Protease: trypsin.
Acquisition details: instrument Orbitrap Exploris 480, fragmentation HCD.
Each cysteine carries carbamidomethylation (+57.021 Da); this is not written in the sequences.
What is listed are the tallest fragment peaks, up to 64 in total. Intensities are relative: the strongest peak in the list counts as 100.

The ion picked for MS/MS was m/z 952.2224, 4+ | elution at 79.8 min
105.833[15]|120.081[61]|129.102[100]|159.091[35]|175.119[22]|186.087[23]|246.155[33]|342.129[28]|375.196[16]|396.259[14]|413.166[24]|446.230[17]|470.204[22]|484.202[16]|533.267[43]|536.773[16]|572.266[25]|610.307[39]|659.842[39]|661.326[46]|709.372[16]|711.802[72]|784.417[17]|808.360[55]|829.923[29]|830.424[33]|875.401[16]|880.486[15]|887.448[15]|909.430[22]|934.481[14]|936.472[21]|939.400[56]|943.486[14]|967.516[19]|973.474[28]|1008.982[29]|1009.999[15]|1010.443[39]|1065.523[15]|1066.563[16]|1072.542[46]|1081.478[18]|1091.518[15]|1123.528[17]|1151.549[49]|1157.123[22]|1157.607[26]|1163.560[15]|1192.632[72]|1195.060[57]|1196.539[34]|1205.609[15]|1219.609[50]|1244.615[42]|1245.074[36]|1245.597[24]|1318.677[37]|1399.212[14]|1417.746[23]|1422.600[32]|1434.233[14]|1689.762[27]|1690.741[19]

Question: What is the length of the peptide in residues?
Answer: 36 residues long.

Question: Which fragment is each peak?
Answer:
120.08	immonium F
175.12	y1
186.09	b2
246.16	y2
342.13	internal PED
375.20	y3
396.26	internal KPVA
413.17	internal APED
446.23	y4
470.20	y8^2
484.20	internal PEDAA
533.27	y5
536.77	b10^2
610.31	b11^2
659.84	b12^2
661.33	y6
709.37	b13^2
711.80	y13^2
808.36	y7
875.40	y8-CH4SO
909.43	y17^2
939.40	y8
973.47	b9
1008.98	y19^2
1010.44	y9
1065.52	y20^2
1072.54	b10
1081.48	y10
1151.55	y22^2
1157.12	b22^2
1192.63	b23^2
1195.06	y23^2
1219.61	b11
1318.68	b12
1417.75	b13
1422.60	y13
1434.23	b28^2
1689.76	y16

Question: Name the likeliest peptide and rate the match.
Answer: GQNPIKYGDVFVVSGDLAQKPVAPEDAAMM(ox)QSAEAR, 98%

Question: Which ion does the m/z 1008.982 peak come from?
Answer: m/z 1008.982: y19^2, the last 19 residues (AQKPVAPEDAAMMQSAEAR), charge 2+.

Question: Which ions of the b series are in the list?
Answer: b2, b9, b10, b11, b12, b13, b22, b23 and b28.

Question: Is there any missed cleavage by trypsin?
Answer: Yes: after K6 (1 in all).

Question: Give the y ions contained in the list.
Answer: y1, y2, y3, y4, y5, y6, y7, y8, y9, y10, y13, y16, y17, y19, y20, y22 and y23.